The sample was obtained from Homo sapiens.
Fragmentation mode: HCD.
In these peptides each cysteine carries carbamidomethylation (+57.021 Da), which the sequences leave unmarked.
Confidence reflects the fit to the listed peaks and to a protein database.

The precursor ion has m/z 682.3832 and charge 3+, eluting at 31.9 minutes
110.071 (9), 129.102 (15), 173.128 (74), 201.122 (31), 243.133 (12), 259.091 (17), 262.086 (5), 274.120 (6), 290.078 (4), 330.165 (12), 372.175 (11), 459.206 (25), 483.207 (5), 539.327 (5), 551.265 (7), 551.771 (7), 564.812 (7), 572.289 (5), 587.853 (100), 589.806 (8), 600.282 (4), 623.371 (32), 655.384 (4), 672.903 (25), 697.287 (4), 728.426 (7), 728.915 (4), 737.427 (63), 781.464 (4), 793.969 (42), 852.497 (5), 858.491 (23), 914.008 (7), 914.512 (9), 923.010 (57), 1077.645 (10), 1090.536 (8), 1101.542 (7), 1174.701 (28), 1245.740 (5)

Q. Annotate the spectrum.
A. y(6) (781.464), y(7) (852.497), y(9) (1077.645), y(9)²⁺ (539.327), y(10) (1174.701), y(10)²⁺ (587.853), y(11) (1245.740), y(11)²⁺ (623.371), y(12)²⁺ (672.903), y(13)²⁺ (737.427), y(14)²⁺ (793.969), y(15)²⁺ (858.491), y(16)²⁺ (923.010), b(2) (201.122), b(3) (330.165), b(4) (459.206), b(5) (572.289), y(1)-H2O (129.102), y(13)-H2O²⁺ (728.426), y(13)-NH3²⁺ (728.915), y(16)-H2O²⁺ (914.008), a(2) (173.128), internal IE (243.133), internal EE (259.091), internal IEE (372.175), immonium H (110.071), y(16)-H2O²⁺+i (914.512)

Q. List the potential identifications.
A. SIEEIEVAPPKAHEVRIK [confident]